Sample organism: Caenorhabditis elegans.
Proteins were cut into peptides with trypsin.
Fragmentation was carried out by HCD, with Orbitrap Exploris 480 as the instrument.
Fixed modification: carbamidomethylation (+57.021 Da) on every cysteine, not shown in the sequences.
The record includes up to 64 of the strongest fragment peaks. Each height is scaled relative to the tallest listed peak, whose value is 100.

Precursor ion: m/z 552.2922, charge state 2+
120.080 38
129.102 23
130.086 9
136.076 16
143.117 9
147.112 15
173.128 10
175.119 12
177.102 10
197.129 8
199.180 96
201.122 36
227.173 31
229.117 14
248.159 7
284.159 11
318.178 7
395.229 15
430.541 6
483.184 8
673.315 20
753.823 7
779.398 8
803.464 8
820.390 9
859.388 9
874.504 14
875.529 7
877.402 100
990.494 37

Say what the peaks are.
147.112 -> y1, 248.159 -> y2, 395.229 -> y3, 673.315 -> y5, 820.390 -> y6, 877.402 -> y7, 990.494 -> y8, 227.173 -> b2, 129.102 -> y1-H2O, 130.086 -> y1-NH3, 859.388 -> y7-H2O, 199.180 -> a2, 318.178 -> int. LGF, 483.184 -> int. GFYD, 120.080 -> imm(F), 136.076 -> imm(Y)

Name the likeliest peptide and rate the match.
ILGFYDFTK
Est. probability: 0.99
Close rivals: none

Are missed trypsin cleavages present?
None.

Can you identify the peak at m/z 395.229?
The m/z 395.229 peak is y3, meaning the last 3 residues (FTK), charge 1+.

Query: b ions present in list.
b2.